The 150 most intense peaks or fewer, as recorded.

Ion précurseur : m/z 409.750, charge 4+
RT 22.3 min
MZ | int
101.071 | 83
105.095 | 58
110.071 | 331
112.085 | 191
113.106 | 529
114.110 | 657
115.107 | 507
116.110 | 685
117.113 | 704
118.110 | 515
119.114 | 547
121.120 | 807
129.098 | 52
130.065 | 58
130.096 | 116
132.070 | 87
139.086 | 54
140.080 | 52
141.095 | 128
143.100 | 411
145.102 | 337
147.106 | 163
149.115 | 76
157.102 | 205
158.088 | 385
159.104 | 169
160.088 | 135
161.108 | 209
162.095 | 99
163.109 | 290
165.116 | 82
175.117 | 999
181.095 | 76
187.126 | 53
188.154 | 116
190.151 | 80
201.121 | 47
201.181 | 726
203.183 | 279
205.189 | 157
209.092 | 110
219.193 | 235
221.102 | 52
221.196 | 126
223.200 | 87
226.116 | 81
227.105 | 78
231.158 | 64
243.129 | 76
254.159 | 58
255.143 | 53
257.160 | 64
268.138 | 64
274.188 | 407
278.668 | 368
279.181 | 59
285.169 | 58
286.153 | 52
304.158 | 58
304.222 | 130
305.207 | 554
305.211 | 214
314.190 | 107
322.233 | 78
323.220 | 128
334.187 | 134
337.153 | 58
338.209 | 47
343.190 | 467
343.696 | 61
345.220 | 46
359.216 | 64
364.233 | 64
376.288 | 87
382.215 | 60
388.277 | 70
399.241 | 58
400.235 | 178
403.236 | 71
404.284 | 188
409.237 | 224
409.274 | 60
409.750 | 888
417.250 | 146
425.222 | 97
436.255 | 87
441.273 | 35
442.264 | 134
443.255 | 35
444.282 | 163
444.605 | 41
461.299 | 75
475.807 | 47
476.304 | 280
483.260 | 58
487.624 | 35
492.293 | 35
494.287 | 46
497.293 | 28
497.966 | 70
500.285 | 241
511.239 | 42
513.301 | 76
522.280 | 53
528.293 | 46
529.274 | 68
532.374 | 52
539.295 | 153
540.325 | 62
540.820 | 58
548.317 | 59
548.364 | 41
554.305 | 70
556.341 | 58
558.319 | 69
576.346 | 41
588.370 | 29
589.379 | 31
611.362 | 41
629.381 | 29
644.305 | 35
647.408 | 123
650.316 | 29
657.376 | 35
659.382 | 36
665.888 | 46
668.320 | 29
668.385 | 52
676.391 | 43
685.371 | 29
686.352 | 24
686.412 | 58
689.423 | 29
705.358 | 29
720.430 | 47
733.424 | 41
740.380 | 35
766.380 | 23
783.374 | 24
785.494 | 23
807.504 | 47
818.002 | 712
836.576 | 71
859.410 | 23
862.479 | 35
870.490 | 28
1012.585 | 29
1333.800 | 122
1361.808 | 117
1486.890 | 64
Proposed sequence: [iTRAQ8plex]-VK[iTRAQ8plex]DEPQRR [0.98]
Elemental formula: C56[13C]14H122N22[15N]2O20 | Matched intensity: 42% | Cleavages seen: 5 of 7 | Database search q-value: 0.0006 | Residues whose order the peaks leave open: P5-R7
Matched peaks: 101.071 (immonium Q) | 112.085 (immonium R-17) | 113.106 (tag reporter) | 114.110 (tag reporter) | 115.107 (tag reporter) | 116.110 (tag reporter) | 117.113 (tag reporter) | 118.110 (tag reporter) | 119.114 (tag reporter) | 121.120 (tag reporter) | 175.117 (y1) | 278.668 (y4^2+) | 305.211 (tag ion) | 314.190 (y2-17) | 334.187 (y5-18^2+) | 343.190 (y5^2+) | 376.288 (a1) | 382.215 (PQR internal) | 404.284 (b1) | 409.750 (precursor^4+) | 476.304 (b3^2+) | 539.295 (y4-17) | 540.820 (b4^2+) | 556.341 (y4) | 685.371 (y5) | 783.374 (y6-17) | 836.576 (b2)

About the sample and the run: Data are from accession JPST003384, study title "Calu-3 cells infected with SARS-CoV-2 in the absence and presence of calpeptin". Sample: Homo sapiens. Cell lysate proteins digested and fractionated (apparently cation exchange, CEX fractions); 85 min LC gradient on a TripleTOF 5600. Conditions of this sample: strain: Calu-3; material: cells. Cleavage enzyme: trypsin. MS used: TripleTOF 5600.